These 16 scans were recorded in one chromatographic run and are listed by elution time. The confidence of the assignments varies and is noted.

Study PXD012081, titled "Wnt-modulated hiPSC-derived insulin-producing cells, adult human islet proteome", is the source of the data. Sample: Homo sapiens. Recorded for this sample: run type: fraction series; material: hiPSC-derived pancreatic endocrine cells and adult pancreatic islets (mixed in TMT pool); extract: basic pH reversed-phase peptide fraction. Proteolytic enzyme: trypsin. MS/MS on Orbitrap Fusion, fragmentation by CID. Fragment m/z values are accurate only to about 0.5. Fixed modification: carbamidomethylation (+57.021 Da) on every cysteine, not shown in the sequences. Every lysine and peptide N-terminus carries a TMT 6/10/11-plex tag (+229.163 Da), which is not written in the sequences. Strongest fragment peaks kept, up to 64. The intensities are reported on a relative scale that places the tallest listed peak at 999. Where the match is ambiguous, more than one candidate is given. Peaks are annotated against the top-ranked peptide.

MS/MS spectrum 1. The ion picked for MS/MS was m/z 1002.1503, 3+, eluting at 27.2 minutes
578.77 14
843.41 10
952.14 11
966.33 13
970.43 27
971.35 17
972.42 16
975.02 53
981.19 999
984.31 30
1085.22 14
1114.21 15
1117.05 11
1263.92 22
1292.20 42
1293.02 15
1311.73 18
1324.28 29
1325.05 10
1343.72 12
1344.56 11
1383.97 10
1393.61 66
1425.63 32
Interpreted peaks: none
Candidate: unassigned
Observed mass: 3003.429 Da

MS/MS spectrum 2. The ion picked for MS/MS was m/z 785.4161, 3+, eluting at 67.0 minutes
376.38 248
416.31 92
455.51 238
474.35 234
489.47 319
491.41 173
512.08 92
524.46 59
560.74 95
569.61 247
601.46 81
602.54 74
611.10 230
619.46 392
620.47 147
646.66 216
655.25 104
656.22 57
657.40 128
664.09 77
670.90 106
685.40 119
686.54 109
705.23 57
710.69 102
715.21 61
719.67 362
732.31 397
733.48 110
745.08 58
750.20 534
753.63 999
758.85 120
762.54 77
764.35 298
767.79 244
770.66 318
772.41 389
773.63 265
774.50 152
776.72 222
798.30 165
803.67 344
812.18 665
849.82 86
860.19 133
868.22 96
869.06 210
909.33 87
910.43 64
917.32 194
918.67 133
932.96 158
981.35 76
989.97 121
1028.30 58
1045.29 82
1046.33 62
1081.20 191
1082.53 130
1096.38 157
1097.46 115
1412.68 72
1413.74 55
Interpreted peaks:
376.38 → y1+
491.41 → y2+
619.46 → y3+
732.31 → y4+
803.67 → y5+
849.82 → y13++
416.31 → b2+
657.40 → b4+
772.41 → b5+
455.51 → b6++
512.08 → b7++
569.61 → b8++
655.25 → b10++
719.67 → b11++
776.72 → b12++
812.18 → b13++
932.96 → b15++
989.97 → b16++
474.35 → y2-NH3+
601.46 → y3-H2O+
611.10 → b9-H2O++
646.66 → b10-H2O++
710.69 → b11-H2O++
981.35 → b16-H2O++
620.47 → y3+ isotope
733.48 → y4+ isotope
Candidate: ADLQN(deam)HLDTAQNALQDK
P(correct): 98%
Alternatives: none close
PTMs: deamidation on N5 | Theoretical neutral mass: 2353.2279 Da | Protein: Early endosome antigen 1 (EEA1, Q15075) | Species: Homo sapiens | Observed mass: 2353.226 Da

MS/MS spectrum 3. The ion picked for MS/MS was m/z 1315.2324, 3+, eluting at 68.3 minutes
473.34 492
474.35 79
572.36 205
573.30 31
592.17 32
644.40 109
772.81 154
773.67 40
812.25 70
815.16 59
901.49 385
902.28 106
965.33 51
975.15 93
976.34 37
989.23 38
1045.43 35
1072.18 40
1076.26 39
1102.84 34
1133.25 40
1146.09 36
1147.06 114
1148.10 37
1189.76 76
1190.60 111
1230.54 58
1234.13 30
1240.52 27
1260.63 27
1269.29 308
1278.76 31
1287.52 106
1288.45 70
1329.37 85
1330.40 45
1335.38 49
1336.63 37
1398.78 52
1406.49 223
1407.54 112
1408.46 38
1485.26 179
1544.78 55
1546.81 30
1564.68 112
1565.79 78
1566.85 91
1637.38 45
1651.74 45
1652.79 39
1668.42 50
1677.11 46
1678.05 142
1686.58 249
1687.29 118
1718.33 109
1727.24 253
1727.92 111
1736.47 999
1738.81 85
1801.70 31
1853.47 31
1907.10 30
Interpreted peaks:
473.34 → y2+
572.36 → y3+
1190.60 → y10+
1287.52 → y11+
644.40 → y11++
1544.78 → y13+
772.81 → y13++
1801.70 → y15+
901.49 → y15++
965.33 → y16++
1045.43 → y17++
1102.84 → y18++
1240.52 → y21++
1269.29 → y22++
1398.78 → y25++
592.17 → b3+
812.25 → b5+
975.15 → b6+
1335.38 → b10+
1406.49 → b11+
1564.68 → b13+
1651.74 → b14+
1738.81 → b15+
1677.11 → b30-H2O++
1686.58 → b30++ or y14-H2O+
474.35 → y2+ isotope
573.30 → y3+ isotope
976.34 → b6+ isotope
1288.45 → y11+ isotope
1407.54 → b11+ isotope
1565.79 → b13+ isotope
1652.79 → b14+ isotope
Candidate: CSDGYYGDSTAGTSSDCQPCPCPGGSSCAVVPK picked at isotope +1
P(correct): 85%
Alternatives: none close
PTMs: only the fixed ones | Theoretical neutral mass: 3941.6677 Da | Protein: Laminin subunit gamma-1 (LAMC1, P11047) | Species: Homo sapiens | Observed mass: 3942.675 Da (M+1 peak)

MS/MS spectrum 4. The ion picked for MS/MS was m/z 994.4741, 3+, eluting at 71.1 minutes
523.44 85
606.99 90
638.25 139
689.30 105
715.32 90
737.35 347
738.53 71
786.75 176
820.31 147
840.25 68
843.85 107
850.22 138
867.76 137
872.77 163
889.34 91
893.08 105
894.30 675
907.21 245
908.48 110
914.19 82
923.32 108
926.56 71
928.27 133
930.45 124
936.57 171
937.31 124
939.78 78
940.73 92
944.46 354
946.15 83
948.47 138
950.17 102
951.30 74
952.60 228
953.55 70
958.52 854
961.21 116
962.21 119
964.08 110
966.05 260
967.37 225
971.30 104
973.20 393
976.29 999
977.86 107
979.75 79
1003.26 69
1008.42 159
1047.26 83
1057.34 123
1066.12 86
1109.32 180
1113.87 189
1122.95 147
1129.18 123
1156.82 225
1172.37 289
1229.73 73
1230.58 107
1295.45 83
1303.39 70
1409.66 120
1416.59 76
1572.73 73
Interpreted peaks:
523.44 → y2+
638.25 → y3+
737.35 → y4+
850.22 → y5+
1008.42 → y7+
1109.32 → y8+
1295.45 → y10+
1409.66 → y11+
840.25 → b5+
1416.59 → b9+
1572.73 → b11+
786.75 → b11++
843.85 → b12++
872.77 → b13++
937.31 → b14++
1122.95 → b18++
1172.37 → b19++
1303.39 → b21++
1057.34 → b17-H2O++
1113.87 → b18-H2O++
1129.18 → y18++ or b7+
738.53 → y4+ isotope
Candidate: HTQEN(deam)CETWGVNGETGTLVDM(ox)K
P(correct): 75%
Alternatives: HTQ(deam)ENCETWGVNGETGTLVDM(ox)K - 15%
Protein: T-complex protein 1 subunit gamma (CCT3, P49368) | Species: Homo sapiens | Observed mass: 2980.400 Da

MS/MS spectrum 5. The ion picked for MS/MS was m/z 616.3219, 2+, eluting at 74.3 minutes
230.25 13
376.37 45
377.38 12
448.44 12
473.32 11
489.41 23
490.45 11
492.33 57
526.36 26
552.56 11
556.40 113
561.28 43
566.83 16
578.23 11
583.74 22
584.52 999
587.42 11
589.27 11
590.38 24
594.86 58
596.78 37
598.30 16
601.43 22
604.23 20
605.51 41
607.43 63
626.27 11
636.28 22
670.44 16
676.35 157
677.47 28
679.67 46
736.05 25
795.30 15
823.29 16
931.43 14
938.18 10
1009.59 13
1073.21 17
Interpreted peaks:
556.40 → y4+
561.28 → b3+
676.35 → b4+
607.43 → p-H2O++
677.47 → b4+ isotope
Candidate: AFIDFM(ox)SR
P(correct): 70%
Alternatives: none close
Observed mass: 1230.629 Da

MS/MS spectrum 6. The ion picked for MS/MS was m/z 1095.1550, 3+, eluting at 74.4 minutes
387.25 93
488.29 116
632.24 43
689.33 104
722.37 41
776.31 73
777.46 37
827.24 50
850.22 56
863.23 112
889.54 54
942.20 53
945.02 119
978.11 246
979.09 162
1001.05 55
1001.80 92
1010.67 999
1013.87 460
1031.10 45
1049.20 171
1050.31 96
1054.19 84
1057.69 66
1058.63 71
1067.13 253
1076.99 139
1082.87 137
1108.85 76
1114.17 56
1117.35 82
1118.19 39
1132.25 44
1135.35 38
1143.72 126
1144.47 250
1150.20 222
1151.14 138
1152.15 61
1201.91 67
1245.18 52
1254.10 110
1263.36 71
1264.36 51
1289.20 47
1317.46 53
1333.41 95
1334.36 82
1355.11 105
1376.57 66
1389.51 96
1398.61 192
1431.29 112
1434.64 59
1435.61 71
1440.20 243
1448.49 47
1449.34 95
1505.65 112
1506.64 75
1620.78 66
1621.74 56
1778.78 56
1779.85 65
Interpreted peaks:
387.25 → y3+
488.29 → y4+
632.24 → y6+
689.33 → y7+
776.31 → y8+
863.23 → y9+
978.11 → y10+
1049.20 → y11+
1150.20 → y12+
1263.36 → y13+
1376.57 → y14+
889.54 → y18++
722.37 → b5+
850.22 → b6+
1333.41 → b9+
1434.64 → b10+
1505.65 → b11+
1620.78 → b12+
1778.78 → b14+
1010.67 → b16++
1067.13 → b17++
1117.35 → b18++
1254.10 → b21++
1448.49 → b26++
945.02 → b15-H2O++
1245.18 → b21-H2O++
1144.47 → b19-H2O++ or b19-NH3++
1389.51 → b25-H2O++ or b25-NH3++
777.46 → y8+ isotope
979.09 → y10+ isotope
1050.31 → y11+ isotope
1151.14 → y12+ isotope
1264.36 → y13+ isotope
1334.36 → b9+ isotope
1506.64 → b11+ isotope
1621.74 → b12+ isotope
1779.85 → b14+ isotope
Candidate: YGSGQQCCYTADGTQLLTADSSGGSTPDR picked at isotope +1
P(correct): 90%
Alternatives: none close
PTMs: only the fixed ones | Theoretical neutral mass: 3281.4404 Da | Protein: Sushi domain-containing protein 2 (SUSD2, Q9UGT4) | Species: Homo sapiens | Observed mass: 3282.443 Da (M+1 peak)

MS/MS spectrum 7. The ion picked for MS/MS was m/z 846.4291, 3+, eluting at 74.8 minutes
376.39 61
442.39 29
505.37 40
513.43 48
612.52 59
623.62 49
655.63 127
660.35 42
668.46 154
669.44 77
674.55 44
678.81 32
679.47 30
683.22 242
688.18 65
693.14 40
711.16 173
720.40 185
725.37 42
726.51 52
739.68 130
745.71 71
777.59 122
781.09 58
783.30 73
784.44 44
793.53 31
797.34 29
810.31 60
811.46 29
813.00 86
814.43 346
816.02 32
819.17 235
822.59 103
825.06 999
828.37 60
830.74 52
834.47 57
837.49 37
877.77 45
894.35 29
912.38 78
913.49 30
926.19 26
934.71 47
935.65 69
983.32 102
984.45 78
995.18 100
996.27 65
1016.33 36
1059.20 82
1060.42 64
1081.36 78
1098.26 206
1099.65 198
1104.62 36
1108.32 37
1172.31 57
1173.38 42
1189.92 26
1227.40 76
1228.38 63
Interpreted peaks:
783.30 → y4+
912.38 → y5+
1059.20 → y6+
655.63 → y8++
720.40 → y9++
1098.26 → b6+
1227.40 → b7+
683.22 → b8++
739.68 → b9++
877.77 → b11++
894.35 → y5-H2O+
711.16 → y9-H2O++
784.44 → y4+ isotope
913.49 → y5+ isotope
1228.38 → b7+ isotope
Candidate: RPWHEYEHNFQ(deam)IMYK
P(correct): 90%
Alternatives: none close
PTMs: deamidation on Q11 | Theoretical neutral mass: 2536.2727 Da | Protein: Mitogen-activated protein kinase kinase kinase 4 (MAP3K4, Q9Y6R4) | Species: Homo sapiens | Observed mass: 2536.265 Da

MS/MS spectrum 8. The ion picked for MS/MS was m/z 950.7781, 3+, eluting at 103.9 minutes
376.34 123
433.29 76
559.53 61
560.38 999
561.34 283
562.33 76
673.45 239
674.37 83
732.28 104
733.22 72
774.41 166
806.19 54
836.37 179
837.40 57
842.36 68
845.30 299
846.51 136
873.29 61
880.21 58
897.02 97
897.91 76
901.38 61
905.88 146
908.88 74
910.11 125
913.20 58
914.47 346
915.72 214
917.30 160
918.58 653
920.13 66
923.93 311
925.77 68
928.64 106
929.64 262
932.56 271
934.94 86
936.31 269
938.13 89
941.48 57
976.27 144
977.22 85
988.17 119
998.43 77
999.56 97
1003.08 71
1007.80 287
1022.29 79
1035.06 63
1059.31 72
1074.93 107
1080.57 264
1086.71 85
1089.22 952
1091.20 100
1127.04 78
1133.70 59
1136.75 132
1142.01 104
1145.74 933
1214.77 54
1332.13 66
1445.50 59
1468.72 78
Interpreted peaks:
376.34 → y1+
560.38 → y3+
673.45 → y4+
836.37 → y5+
880.21 → y12++
1003.08 → y14++
1059.31 → y15++
732.28 → b5+
845.30 → b6+
976.27 → b7+
914.47 → b13++
1007.80 → b15++
1089.22 → b16++
1145.74 → b17++
998.43 → b15-H2O++
561.34 → y3+ isotope
674.37 → y4+ isotope
837.40 → y5+ isotope
977.22 → b7+ isotope
Candidate: M(ox)ANGLIMNCCEQCGEYLPSK picked at isotope +1
P(correct): 95%
Alternatives: none close
PTMs: oxidation on M1 | Theoretical neutral mass: 2848.3092 Da | Protein: Zinc finger MYM-type protein 2 (ZMYM2, Q9UBW7) | Species: Homo sapiens | Observed mass: 2849.312 Da (M+1 peak)

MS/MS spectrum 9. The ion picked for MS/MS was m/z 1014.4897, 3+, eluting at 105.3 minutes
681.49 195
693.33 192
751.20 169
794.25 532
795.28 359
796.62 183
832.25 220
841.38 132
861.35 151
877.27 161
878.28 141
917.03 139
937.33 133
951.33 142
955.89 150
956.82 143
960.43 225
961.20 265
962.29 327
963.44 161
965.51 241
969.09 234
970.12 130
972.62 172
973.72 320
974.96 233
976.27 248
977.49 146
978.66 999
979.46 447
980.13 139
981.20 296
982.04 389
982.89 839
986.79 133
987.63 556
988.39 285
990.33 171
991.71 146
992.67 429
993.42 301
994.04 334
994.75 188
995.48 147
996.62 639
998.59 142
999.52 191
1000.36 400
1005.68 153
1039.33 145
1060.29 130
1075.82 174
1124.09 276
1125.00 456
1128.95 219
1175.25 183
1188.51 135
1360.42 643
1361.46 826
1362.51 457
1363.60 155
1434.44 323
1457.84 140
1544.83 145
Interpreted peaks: none
Candidate: none found
Observed mass: 3040.447 Da

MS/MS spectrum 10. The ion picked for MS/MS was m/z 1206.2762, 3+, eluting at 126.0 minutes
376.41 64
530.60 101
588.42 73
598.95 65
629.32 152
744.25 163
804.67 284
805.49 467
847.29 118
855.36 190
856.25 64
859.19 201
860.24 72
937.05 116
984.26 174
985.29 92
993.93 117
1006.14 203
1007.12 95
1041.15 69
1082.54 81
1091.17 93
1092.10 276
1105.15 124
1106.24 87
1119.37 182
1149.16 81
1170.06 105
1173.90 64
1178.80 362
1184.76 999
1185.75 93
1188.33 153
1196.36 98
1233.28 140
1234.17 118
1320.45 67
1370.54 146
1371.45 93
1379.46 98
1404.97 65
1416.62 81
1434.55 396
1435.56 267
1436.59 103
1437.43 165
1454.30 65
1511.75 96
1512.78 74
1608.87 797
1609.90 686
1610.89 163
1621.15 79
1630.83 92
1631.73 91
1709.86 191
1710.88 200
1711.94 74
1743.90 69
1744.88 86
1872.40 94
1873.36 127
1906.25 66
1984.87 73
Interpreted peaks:
588.42 → y3+
847.29 → y5+
984.26 → y6+
1196.36 → y8+
598.95 → y8++
1511.75 → y11+
1608.87 → y12+
1709.86 → y13+
855.36 → y13++
937.05 → y14++
993.93 → y15++
1379.46 → y22++
629.32 → b4+
744.25 → b5+
859.19 → b6+
1006.14 → b7+
1233.28 → b9+
1320.45 → b10+
1434.55 → b11+
1630.83 → b13+
1743.90 → b14+
1621.15 → b27++
1416.62 → b11-H2O+
1082.54 → y7-NH3+ or y17-H2O++
860.24 → b6+ isotope
985.29 → y6+ isotope
1007.12 → b7+ isotope
1234.17 → b9+ isotope
1435.56 → b11+ isotope
1512.78 → y11+ isotope
1609.90 → y12+ isotope
1631.73 → b13+ isotope
1710.88 → y13+ isotope
1744.88 → b14+ isotope
Candidate: SNVVDDM(ox)VQSNPVLYTPGEEPDHCVVIK picked at isotope +1
P(correct): 95%
Alternatives: none close
PTMs: oxidation on M7 | Theoretical neutral mass: 3614.8002 Da | Protein: Inositol-3-phosphate synthase 1 (ISYNA1, Q9NPH2) | Species: Homo sapiens | Observed mass: 3615.807 Da (M+1 peak)

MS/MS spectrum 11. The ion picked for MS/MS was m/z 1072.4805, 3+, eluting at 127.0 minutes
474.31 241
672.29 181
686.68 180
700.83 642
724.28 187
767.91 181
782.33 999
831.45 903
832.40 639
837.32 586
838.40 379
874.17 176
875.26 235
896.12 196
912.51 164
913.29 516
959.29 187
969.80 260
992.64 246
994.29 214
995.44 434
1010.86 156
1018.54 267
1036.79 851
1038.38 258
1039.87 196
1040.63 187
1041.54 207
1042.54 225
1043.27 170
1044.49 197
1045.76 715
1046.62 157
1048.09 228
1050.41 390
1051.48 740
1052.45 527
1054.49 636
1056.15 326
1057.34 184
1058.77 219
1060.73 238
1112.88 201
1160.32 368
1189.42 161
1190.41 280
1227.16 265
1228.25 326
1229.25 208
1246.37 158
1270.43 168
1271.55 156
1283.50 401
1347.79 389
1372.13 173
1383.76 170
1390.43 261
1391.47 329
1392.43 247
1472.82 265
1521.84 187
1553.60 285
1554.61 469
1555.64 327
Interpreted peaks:
896.12 → y7+
1390.43 → y11+
1553.60 → y12+
1190.41 → y19++
1246.37 → y20++
474.31 → b2+
724.28 → b4+
837.32 → b5+
700.83 → b10++
782.33 → b11++
913.29 → b13++
995.44 → b14++
1160.32 → b17++
1283.50 → b19++
1347.79 → b20++
838.40 → b5+ isotope
Candidate: EDLHLPSTN(deam)YYVYYDTDMDQAM(ox)ER
P(correct): 45%
Alternatives: EDLHLPSTNYYVYYDTDMDQAM(ox)ER picked at isotope +1 - 30%; EDLHLPSTNYYVYYDTDM(ox)DQAMER picked at isotope +1 - 15%
Protein: All-trans-retinol 13,14-reductase (RETSAT, Q6NUM9) | Species: Homo sapiens | Observed mass: 3214.420 Da

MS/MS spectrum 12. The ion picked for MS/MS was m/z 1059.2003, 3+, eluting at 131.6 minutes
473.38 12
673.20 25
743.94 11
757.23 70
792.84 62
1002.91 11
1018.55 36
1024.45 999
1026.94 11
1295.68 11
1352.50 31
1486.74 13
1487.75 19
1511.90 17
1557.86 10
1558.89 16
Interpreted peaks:
473.38 → y2+
673.20 → y8++
1352.50 → b19++
Candidate: YN(deam)GVFQECCQAEDKGACLLPK
P(correct): 55%
Alternatives: none close
Observed mass: 3174.579 Da

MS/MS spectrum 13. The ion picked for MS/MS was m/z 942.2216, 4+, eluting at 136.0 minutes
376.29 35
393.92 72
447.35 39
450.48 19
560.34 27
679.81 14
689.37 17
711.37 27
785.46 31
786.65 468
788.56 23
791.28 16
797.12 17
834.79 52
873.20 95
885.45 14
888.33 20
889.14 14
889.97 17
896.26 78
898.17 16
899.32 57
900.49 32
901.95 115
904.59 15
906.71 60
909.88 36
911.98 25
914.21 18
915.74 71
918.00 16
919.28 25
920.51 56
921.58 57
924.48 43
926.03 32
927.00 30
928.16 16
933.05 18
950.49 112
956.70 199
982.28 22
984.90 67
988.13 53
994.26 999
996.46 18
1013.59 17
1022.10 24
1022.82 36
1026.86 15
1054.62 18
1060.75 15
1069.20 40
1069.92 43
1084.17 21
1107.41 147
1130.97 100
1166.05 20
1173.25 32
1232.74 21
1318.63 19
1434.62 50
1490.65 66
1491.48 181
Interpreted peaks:
376.29 → y1+
447.35 → y2+
560.34 → y3+
786.65 → y5+
393.92 → y5++
899.32 → y6+
873.20 → b21+++
956.70 → b23+++
1490.65 → b24++
994.26 → b24+++
1107.41 → b27+++
1130.97 → b28+++
950.49 → b23-H2O+++
900.49 → y6+ isotope
Candidate: N(deam)GDSHEDDEQSKLEGSGSGLDSYLPELAK
P(correct): 20%
Alternatives: NGDSHEDDEQSKLEGSGSGLDSYLPELAK picked at isotope +1 - 15%
Observed mass: 3764.857 Da

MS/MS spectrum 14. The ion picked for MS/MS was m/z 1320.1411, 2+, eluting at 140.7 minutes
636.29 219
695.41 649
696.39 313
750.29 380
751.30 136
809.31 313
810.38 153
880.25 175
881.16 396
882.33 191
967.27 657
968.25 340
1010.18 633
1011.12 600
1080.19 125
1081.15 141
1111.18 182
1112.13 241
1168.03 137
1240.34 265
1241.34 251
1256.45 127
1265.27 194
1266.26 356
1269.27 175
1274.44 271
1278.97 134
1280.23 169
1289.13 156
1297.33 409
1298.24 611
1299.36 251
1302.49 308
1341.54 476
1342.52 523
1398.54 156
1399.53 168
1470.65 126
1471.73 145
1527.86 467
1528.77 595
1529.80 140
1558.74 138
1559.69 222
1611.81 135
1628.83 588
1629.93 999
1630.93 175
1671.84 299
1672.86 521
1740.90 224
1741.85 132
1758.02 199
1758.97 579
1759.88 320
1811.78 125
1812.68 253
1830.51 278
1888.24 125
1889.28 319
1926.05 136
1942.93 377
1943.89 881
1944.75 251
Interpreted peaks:
695.41 → y6+
809.31 → y7+
880.25 → y8+
967.27 → y9+
1240.34 → y11+
1341.54 → y12+
1470.65 → y13+
1527.86 → y14+
1628.83 → y15+
636.29 → b3+
750.29 → b4+
881.16 → b5+
1010.18 → b6+
1111.18 → b7+
1297.33 → b9+
1398.54 → b10+
1558.74 → b11+
1671.84 → b12+
1943.89 → b15+
1811.78 → b14-H2O+
1812.68 → b14-NH3+
696.39 → y6+ isotope
751.30 → b4+ isotope
810.38 → y7+ isotope
882.33 → b5+ isotope
968.25 → y9+ isotope
1241.34 → y11+ isotope
1399.53 → b10+ isotope
1944.75 → b15+ isotope
Candidate: VFCNMETGETCISANPLNVPR picked at isotope +1
P(correct): 99%
Alternatives: none close
PTMs: only the fixed ones | Theoretical neutral mass: 2637.2552 Da | Protein: Collagen alpha-1(III) chain (COL3A1, P02461) | Species: Homo sapiens | Observed mass: 2638.268 Da (M+1 peak)

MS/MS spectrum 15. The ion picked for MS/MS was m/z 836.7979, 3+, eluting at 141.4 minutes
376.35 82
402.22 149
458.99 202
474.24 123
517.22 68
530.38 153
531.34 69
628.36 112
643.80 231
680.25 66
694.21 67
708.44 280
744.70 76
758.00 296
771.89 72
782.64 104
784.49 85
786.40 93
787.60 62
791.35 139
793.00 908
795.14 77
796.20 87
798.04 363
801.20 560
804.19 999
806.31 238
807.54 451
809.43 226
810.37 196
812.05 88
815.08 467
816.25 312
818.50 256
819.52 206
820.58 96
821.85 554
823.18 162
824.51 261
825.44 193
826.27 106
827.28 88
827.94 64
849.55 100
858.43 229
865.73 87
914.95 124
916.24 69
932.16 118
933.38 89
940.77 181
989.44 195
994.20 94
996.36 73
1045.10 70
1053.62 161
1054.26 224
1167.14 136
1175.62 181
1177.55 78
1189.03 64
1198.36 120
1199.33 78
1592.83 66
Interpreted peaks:
402.22 → y3+
517.22 → y4+
680.25 → y5+
1592.83 → y13+
458.99 → b4++
643.80 → b7++
708.44 → b8++
758.00 → b9++
801.20 → b10++
858.43 → b11++
914.95 → b12++
996.36 → b13++
1054.26 → b14++
784.49 → b3-NH3+
849.55 → b11-H2O++
1045.10 → b14-H2O++
Candidate: TIKDLQEEVSNLYN(deam)NIR
P(correct): 95%
Alternatives: none close
PTMs: deamidation on N14 | Theoretical neutral mass: 2507.3637 Da | Protein: E3 UFM1-protein ligase 1 (UFL1, O94874) | Species: Homo sapiens | Observed mass: 2507.372 Da

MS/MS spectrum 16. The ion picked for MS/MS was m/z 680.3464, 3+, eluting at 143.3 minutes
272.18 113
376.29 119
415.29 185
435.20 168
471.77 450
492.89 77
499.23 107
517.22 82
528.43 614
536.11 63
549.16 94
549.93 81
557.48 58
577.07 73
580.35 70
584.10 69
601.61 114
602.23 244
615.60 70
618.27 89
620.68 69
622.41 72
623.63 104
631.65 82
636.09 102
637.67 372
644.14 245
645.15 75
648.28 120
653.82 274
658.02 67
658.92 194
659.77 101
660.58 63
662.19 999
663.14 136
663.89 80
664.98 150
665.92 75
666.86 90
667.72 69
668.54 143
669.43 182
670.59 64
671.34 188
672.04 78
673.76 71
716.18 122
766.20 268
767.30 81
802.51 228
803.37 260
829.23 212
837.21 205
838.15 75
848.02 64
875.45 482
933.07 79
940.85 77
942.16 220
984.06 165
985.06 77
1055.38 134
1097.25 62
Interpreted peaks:
435.20 → y3+
536.11 → y4+
766.20 → y6+
837.21 → y7+
1097.25 → y9+
549.16 → y9++
662.19 → y11++
848.02 → y14++
716.18 → b4+
829.23 → b5+
471.77 → b6++
1055.38 → b7+
528.43 → b7++
601.61 → b8++
637.67 → b9++
875.45 → b13-H2O++
767.30 → y6+ isotope
838.15 → y7+ isotope
Candidate: N(deam)ENQLIIFADDTYPR
P(correct): 60%
Alternatives: NEN(deam)QLIIFADDTYPR - 30%; NENQ(deam)LIIFADDTYPR - 10%
Protein: Splicing factor 3B subunit 3 (SF3B3, Q15393) | Species: Homo sapiens | Observed mass: 2038.017 Da